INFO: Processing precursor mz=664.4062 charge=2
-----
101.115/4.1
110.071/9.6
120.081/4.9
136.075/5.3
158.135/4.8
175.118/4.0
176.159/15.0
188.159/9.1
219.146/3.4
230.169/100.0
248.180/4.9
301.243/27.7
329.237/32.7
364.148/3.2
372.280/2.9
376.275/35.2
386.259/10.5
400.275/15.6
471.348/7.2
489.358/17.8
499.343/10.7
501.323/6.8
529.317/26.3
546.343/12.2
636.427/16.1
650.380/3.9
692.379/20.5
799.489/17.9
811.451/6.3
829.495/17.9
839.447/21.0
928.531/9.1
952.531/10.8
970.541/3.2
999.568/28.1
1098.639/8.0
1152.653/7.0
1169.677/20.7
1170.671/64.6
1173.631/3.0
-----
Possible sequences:
#1 (tmt)-VAEYFLK(tmt) (99%)
Chemical formula: C59[13C]8H104N10[15N]2O15; Theoretical neutral mass: 1326.7953 Da; Precursor mass error: +1.9 ppm; Intensity explained: 66%; Bond coverage: 6 of 6; Protein match: Dicer 1 (U3MHS9); Position in protein: 299-305; Organism: Nematostella vectensis; Precursor neutral mass: 1326.798 Da; Residues whose order the peaks leave open: none
Ions assigned: 376.275: y1 | 489.358: y2 | 636.427: y3 | 799.489: y4 | 928.531: y5 | 999.568: y6 | 329.237: b1 | 400.275: b2 | 529.317: b3 | 692.379: b4 | 839.447: b5 | 952.531: b6 | 471.348: y2-H2O | 301.243: a1 | 372.280: a2 | 501.323: a3 | 811.451: a5 | 364.148: int(AEY) | 120.081: immonium F | 136.075: immonium Y | 230.169: intact tag

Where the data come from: Sampled organism(s): Nematostella vectensis. Experimental condition: material: decellularized mesoglea (extracellular matrix). Digestion enzyme: trypsin. The mass spectrometer used for acquisition was Q Exactive.